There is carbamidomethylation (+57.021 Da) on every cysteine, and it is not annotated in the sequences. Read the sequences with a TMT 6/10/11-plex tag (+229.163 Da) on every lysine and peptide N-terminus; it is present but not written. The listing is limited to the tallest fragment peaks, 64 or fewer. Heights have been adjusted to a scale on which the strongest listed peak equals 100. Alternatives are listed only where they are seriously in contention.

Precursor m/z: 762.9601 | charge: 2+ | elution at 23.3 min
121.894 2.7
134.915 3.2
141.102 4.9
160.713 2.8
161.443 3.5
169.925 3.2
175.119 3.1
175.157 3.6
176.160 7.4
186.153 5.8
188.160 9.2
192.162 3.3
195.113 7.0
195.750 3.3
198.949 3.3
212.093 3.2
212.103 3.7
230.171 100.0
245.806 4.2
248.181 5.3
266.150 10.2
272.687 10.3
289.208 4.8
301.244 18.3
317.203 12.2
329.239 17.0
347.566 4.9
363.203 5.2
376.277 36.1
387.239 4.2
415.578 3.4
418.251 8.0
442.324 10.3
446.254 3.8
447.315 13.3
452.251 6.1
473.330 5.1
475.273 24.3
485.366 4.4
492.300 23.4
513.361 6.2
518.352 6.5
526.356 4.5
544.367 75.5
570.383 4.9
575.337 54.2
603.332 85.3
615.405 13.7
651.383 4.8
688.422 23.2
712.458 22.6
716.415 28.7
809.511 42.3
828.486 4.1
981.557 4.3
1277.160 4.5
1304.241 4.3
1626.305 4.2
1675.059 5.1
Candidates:
  STGQLPPAPAK	0.99
Modified residues: only the fixed ones | Molecular formula: C63[13C]8H119N15[15N]2O19 | Calculated monoisotopic mass: 1523.9077 Da | Precursor error: -1.4 ppm | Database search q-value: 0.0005 | Protein: Protein piccolo (Pclo, Q9JKS6) | Location: 933-943 | Order not fixed by the main ion series: none
Interpreted peaks: 230.171 -> cleaved tag, 603.332 -> b4, 544.367 -> y3, 575.337 -> a4, 809.511 -> y6, 376.277 -> y1, 716.415 -> b5, 475.273 -> b3, 688.422 -> a5, 712.458 -> y5, 615.405 -> y4, 447.315 -> y2, 317.203 -> b1, 266.150 -> internal PPA, 418.251 -> b2, 195.113 -> internal PP, 363.203 -> internal PPAP, 289.208 -> a1, 526.356 -> y3-H2O, 981.557 -> b8

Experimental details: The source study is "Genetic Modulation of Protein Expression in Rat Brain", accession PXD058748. Source species: Rattus norvegicus. The protein sample was treated with trypsin for digestion. How were the spectra acquired? On Orbitrap Fusion, using HCD.